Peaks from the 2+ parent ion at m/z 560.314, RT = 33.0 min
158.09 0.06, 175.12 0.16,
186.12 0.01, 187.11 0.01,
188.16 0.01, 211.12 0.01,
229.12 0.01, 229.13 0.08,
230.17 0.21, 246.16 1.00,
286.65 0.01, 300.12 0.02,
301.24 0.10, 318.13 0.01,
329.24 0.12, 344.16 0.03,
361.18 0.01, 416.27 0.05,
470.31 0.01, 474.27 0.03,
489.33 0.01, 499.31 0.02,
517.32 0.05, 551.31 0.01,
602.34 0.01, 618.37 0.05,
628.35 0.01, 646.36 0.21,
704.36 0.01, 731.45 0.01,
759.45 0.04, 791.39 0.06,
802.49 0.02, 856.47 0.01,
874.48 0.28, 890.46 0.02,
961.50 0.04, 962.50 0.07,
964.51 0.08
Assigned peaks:
175.12  y1 +R
246.16  y2 +A
361.18  y3 +D
474.27  y4 +I
704.36  y6 +TE
791.39  y7 +S
329.24  b1 +[TMT6plex]-V
416.27  b2 +S
517.32  b3 +T
646.36  b4 +E
759.45  b5 +I
874.48  b6 +D
158.09  y1-NH3
229.13  y2-NH3
344.16  y3-NH3
499.31  b3-H2O
628.35  b4-H2O
856.47  b6-H2O
301.24  a1
489.33  a3
618.37  a4
731.45  a5
551.31  parent-H2O++
229.12  internal ID
300.12  internal STE-H2O
318.13  internal STE
230.17  intact tag
Peptide matches:
#1 [TMT6plex]-VSTEIDAR: 99%
Calculated mass: 1118.6134 Da
Intensity explained: 90%
Cleavages seen: 7 of 7
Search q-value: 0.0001
Species: Drosophila melanogaster
Order taken from the database: none

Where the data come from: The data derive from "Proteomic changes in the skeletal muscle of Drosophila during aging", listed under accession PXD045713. Sample from Drosophila melanogaster. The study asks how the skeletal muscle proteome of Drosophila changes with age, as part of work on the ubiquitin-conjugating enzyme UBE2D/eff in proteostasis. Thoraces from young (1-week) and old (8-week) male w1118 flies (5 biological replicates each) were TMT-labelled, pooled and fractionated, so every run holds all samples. Conditions of this sample: run type: fraction series; strain: w1118; material: thorax (skeletal muscle), male; mixed conditions: age 1 week and 8 weeks; fraction: 6. Digestion of the proteins employed trypsin. These are HCD spectra acquired on Orbitrap Fusion.